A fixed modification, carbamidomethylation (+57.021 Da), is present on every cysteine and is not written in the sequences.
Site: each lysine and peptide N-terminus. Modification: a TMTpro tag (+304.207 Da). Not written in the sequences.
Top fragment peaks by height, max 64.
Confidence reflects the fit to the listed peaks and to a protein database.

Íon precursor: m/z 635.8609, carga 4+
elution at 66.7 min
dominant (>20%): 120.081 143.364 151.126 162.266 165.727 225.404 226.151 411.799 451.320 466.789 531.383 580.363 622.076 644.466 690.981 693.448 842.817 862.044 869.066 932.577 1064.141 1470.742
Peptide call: LLLFSDGNSQGATPAAIEK
Posterior probability: 0.90
Formula: C101[13C]14H188N24[15N]4O35
Monoisotopic mass: 2539.4143 Da
Matched intensity: 57%
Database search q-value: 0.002
Protein: Collagen alpha-1(VI) chain (COL6A1, P12109)
Position in protein: 939-957
Species: Homo sapiens
Observed mass: 2539.414 Da
Order not fixed by the main ion series: L1-L2, F4-T13, P14-A16
Matched peaks: immonium F at 120.081, y1 at 451.320, y6++ at 466.789, b2 at 531.383, y2 at 580.363, b3 at 644.466, y3 at 693.448, y6 at 932.577

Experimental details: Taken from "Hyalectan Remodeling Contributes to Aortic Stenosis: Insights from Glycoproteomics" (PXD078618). Sampled organism(s): Homo sapiens. Conditions of this sample: material: aortic valve leaflet; extract: guanidine HCl extract, glycopeptide enriched (HILIC-Z); multiplexed groups: control valve, noncalcified and calcified regions of diseased valve, pooled reference. The digestion used trypsin. Acquired on Orbitrap Ascend with HCD.